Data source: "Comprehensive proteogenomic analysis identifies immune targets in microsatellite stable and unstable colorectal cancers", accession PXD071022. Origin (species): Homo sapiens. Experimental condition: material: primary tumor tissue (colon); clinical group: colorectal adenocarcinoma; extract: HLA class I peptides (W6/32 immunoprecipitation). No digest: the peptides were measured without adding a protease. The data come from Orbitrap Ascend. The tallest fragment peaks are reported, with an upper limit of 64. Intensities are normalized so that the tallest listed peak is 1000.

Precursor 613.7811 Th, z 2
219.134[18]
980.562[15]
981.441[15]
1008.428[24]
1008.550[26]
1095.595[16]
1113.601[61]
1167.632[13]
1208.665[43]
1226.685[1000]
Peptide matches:
#1 KEFETSNGDSL - weak, 60%
#2 anything else - weak, 40%
Peak labels:
1008.428  b9
219.134  y2